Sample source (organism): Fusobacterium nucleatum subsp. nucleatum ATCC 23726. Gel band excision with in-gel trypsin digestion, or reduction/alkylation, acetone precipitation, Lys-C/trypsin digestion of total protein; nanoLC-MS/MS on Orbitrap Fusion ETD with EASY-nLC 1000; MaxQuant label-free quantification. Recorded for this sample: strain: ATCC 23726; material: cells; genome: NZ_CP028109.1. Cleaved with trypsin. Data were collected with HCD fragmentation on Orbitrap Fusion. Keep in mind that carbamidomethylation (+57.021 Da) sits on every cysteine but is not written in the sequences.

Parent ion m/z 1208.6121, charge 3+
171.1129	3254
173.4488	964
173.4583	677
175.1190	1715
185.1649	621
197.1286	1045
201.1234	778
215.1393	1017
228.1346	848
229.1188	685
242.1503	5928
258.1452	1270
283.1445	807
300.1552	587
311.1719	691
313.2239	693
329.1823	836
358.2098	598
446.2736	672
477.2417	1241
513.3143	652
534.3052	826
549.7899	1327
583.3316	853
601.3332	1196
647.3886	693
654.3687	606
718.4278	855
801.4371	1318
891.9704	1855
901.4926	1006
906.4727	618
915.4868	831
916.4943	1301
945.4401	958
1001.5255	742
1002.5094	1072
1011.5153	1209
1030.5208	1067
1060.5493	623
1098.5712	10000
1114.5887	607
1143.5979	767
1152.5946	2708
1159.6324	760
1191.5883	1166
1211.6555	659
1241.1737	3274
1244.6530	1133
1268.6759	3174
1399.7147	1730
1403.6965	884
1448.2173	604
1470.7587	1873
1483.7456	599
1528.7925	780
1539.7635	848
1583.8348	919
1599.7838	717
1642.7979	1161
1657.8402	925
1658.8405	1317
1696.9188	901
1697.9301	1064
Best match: GIAVSSGSACSSDSLQPSHVLLAMGIPAEFAHGTLR - 90%
PTMs: only the fixed ones
Calculated monoisotopic mass: 3622.7872 Da
Bond coverage: 15 of 35
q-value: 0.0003
Precursor neutral mass: 3622.814 Da
Order not shown by the fragments: G1-I2, V4-V20, A28-E29, G33-L35
Peak identities: 175.1190: y1 +R | 446.2736: y4 +GTL | 583.3316: y5 +H | 654.3687: y6 +A | 801.4371: y7 +F | 1001.5255: y9 +AE | 1098.5712: y10 +P | 549.7899: y10++ | 1211.6555: y11 +I | 1268.6759: y12 +G | 1399.7147: y13 +M | 1470.7587: y14 +A | 1583.8348: y15 +L | 1696.9188: y16 +L | 171.1129: b2 +GI | 242.1503: b3 +A | 1114.5887: y21-NH3++ | 197.1286: TL-H2O internal | 201.1234: SL internal | 215.1393: TL internal | 258.1452: AVS internal | 311.1719: SLQ-H2O internal | 329.1823: SLQ internal | 534.3052: PSHVL internal | 647.3886: PSHVLL internal | 1697.9301: y16 isotope